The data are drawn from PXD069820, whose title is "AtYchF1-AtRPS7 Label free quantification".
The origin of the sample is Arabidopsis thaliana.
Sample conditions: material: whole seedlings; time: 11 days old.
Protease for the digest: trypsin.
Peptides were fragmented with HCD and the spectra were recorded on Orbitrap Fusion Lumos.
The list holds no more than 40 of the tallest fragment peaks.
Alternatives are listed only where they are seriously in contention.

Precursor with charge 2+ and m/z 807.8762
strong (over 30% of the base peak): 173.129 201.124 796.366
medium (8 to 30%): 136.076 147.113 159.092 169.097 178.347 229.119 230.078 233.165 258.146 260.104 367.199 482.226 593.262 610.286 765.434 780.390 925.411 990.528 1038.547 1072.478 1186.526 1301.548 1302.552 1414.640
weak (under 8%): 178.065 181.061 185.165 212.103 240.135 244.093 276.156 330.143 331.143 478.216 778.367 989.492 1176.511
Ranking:
- SLLDNFEWQDGYK, probability 99%
PTMs: none
Theoretical neutral mass: 1613.7362 Da
Share of listed intensity explained: 73%
Backbone bonds with an ion: 10 of 12
Peptide ends: one end was not made by the enzyme
Fragment ions: 147.113 (y1), 367.199 (y3), 482.226 (y4), 610.286 (y5), 796.366 (y6), 925.411 (y7), 1072.478 (y8), 1186.526 (y9), 1301.548 (y10), 1414.640 (y11), 201.124 (b2), 593.262 (y5-NH3), 173.129 (a2), 229.119 (internal-LD), 230.078 (internal-DN), 244.093 (internal-QD), 136.076 (Y immonium), 159.092 (W immonium), 1302.552 (y10 iso1)